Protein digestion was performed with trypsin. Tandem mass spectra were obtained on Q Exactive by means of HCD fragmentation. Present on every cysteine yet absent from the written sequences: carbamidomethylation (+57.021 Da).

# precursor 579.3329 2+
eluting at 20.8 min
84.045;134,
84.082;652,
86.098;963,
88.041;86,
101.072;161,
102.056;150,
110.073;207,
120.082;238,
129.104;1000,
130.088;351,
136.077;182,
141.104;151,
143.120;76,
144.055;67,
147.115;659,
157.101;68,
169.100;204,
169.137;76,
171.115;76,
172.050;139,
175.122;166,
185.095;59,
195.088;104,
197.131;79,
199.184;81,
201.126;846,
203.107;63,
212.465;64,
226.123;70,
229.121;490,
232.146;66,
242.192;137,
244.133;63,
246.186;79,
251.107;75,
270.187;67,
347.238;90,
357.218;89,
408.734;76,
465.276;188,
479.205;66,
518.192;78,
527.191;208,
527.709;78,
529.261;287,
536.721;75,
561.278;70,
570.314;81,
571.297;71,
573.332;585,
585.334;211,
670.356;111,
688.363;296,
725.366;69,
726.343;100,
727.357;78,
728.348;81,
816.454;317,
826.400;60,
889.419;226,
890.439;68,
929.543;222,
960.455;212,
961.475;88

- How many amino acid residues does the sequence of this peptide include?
  Its length is 10 residues.

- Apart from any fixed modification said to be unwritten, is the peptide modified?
  Modifications to report: none.

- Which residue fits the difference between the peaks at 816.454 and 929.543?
  The residue matching the gap of 113.089 is leucine or isoleucine (L/I), residue mass 113.084.

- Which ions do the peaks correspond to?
  immonium E-H2O at 84.05 | immonium K-NH3 at 84.08 | immonium L/I at 86.10 | a1 at 88.04 | immonium E at 102.06 | y1-H2O at 129.10 | y1-NH3 at 130.09 | y1 at 147.12 | a2 at 201.13 | b2 at 229.12 | int(LK) at 242.19 | int(KD) at 244.13 | y2 at 246.19 | y3 at 347.24 | int(LKD) at 357.22 | y7++ at 408.73 | y8++ at 465.28 | y5 at 573.33 | b5 at 585.33 | y6-H2O at 670.36 | y6 at 688.36 | y7 at 816.45 | y8 at 929.54

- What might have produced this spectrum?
  DILKDPETVK 0.99